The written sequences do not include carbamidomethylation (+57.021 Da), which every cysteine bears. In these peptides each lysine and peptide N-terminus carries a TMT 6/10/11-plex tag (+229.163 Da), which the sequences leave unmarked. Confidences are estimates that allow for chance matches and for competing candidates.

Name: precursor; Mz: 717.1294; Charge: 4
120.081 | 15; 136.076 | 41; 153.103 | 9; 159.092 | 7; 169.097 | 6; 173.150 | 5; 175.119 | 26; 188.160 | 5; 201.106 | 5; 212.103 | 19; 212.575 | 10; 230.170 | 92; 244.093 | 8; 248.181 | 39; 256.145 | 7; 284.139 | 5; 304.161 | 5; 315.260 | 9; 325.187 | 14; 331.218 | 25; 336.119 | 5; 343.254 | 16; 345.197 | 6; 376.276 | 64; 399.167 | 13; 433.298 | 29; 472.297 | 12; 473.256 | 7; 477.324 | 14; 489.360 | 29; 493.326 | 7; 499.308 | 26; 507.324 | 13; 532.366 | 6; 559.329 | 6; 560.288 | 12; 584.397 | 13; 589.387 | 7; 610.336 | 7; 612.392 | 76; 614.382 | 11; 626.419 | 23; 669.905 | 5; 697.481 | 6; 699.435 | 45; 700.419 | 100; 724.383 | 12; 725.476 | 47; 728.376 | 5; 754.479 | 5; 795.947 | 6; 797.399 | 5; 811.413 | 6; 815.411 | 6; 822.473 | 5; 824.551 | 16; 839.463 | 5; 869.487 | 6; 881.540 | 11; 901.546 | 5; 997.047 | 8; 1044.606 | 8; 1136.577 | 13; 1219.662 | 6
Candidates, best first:
#1 TPALIVYGDQDPM(ox)GSSSFQHLK: 0.99
Mods: oxidation on M13 | Chemical formula: C122[13C]8H203N29[15N]2O39S | Mass error: +3.5 ppm | Protein: Putative protein-lysine deacylase ABHD14B (Abhd14b, Q8VCR7) | Residues: 152-173 | Precursor neutral mass: 2864.488 Da
Ions assigned: 376.276: y1; 489.360: y2; 626.419: y3; 754.479: y4; 901.546: y5; 1219.662: y9; 610.336: y9 2+; 331.218: b1; 499.308: b3; 612.392: b4; 725.476: b5; 824.551: b6; 584.397: a4; 697.481: a5; 336.119: int. YGD; 120.081: F immonium; 136.076: Y immonium; 230.170: whole tag

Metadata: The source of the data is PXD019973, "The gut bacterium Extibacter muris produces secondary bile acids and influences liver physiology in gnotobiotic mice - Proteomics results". This one is from Mus musculus. Sample details: material: liver. Proteolytic enzyme: trypsin. Recorded on Q Exactive HF.